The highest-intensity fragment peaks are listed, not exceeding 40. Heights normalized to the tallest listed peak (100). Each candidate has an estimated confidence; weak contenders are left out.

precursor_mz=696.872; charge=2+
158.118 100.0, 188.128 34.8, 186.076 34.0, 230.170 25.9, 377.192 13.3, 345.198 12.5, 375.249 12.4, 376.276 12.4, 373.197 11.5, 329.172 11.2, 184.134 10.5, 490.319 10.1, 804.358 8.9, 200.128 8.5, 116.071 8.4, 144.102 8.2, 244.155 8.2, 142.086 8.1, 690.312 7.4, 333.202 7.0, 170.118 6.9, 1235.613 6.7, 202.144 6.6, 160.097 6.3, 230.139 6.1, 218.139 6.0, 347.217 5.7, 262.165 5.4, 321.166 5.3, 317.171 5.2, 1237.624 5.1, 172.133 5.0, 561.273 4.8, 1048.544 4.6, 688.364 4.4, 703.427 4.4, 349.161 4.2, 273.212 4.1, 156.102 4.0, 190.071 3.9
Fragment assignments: 376.28 (y1); 490.32 (y2); 703.43 (y4); 1048.54 (y7); 345.20 (b1); 561.27 (b3); 690.31 (b4); 804.36 (b5); 688.36 (parent-NH3(2+)); 230.17 (intact tag)
Hits:
#1 (tmt)-DSEENVNK(tmt) (99%)
Modifications: a TMT 6/10/11-plex tag on the N-terminus and a TMT 6/10/11-plex tag on K8
Formula: C52[13C]8H99N13[15N]2O22
Calculated monoisotopic mass: 1391.7298 Da
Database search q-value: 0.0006
Species: Mus musculus
Observed mass: 1391.729 Da
Order taken from the database: S2-E3

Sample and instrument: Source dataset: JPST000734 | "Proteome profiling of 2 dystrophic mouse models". The sample was prepared from Mus musculus. The sample: strain: C57BL/6 background; material: tibialis anterior muscle; health: mixed: healthy and Duchenne muscular dystrophy models; time: 16 weeks of age; multiplexed genotypes: wild type, mdx, mdx52 (3 mice each); fraction: IEF fraction 22. Cleaved with trypsin. Precursors were fragmented using HCD; instrument: Q Exactive.